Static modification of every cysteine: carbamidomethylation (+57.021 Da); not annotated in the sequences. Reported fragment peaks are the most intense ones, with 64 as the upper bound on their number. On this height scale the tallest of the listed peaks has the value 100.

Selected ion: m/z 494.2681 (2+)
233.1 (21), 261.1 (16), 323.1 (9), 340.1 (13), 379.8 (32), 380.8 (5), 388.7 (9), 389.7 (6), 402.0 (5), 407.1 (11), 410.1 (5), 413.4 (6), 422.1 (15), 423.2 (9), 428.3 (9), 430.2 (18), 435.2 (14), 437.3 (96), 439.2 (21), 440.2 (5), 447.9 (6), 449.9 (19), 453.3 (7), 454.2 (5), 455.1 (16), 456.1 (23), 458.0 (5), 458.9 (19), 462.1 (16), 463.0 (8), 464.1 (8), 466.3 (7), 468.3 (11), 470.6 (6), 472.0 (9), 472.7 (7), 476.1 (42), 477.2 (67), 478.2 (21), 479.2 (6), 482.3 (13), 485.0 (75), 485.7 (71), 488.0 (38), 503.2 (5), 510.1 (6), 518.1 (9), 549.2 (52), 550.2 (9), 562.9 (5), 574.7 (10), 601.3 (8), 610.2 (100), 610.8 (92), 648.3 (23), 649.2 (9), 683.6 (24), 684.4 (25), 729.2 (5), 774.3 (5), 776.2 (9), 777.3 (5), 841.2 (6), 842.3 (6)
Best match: NPQVAAM[Oxidation]LK - 0.99
Mods: oxidation on M7; Chemical formula: C42H74N12O13S; Calculated mass: 986.5219 Da; Precursor mass error: -0.3 ppm; Intensity explained: 30%; Bond coverage: 7 of 8; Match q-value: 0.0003; Protein: HTH-type transcriptional regulator UidR (uidR, P0ACT8); Species: Escherichia coli; Order not fixed by the main ion series: M7-L8
Marked peaks: 437.3 y8(2+) | 485.0 p-18(2+) | 549.2 y5 | 648.3 y6 | 439.2 b4 | 422.1 b4-17 | 340.1 b3 | 407.1 y3 | 776.2 y7 | 323.1 b3-17 | 649.2 y6+i | 550.2 y5+i | 388.7 y7(2+) | 510.1 b5 | 841.2 b8 | 440.2 b4+i | 777.3 y7+i

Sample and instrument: Species of origin: Escherichia coli. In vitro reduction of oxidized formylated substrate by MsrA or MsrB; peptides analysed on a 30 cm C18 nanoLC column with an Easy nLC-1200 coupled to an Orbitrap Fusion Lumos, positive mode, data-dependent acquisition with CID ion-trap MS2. The sample: method: C18 nanoLC, Orbitrap Fusion Lumos, positive mode, DDA CID. Proteins were subjected to digestion with trypsin. Fragmentation: CID. Fragment masses are of low resolution, good to about 0.5 m/z.